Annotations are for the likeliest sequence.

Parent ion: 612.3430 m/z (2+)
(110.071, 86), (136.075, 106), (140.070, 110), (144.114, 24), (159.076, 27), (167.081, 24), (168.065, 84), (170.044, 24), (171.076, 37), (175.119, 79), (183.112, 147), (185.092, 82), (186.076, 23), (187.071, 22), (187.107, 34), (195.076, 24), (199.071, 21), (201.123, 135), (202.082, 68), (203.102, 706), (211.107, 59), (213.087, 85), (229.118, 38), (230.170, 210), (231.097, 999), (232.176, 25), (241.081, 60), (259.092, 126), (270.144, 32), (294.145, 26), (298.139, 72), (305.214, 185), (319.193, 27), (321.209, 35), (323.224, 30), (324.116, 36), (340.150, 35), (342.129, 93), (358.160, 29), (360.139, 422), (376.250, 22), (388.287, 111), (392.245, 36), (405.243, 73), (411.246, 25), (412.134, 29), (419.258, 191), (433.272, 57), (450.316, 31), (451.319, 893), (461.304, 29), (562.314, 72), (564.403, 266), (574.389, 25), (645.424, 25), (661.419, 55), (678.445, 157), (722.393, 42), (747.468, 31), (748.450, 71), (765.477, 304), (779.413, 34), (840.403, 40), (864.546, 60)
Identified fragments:
y1 451.319
y2 564.403
y3 678.445
y4 765.477
y5 864.546
b2 231.097
b3 360.139
y3-NH3 661.419
y4-H2O 747.468
y4-NH3 748.450
b2-H2O 213.087
b3-H2O 342.129
a2 203.102
internal VS 187.107
internal EV-CO 201.123
internal SN 202.082
internal EV-H2O 211.107
internal EV 229.118
internal EE-H2O 241.081
internal EE 259.092
internal EEV-H2O 340.150
internal EEV 358.160
cleaved tag 305.214
Peptide call: TEEVSNLK[TMTpro] 99%
Modifications: a TMTpro tag on K8
Calculated monoisotopic mass: 1222.6730 Da
Precursor mass error: -1.2 ppm
Intensity explained: 69%
Cleavages seen: 6 of 7

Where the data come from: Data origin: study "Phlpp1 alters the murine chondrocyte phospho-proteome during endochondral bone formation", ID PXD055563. Taxonomy: Mus musculus. Digestion: trypsin. Acquired on Orbitrap Fusion Lumos.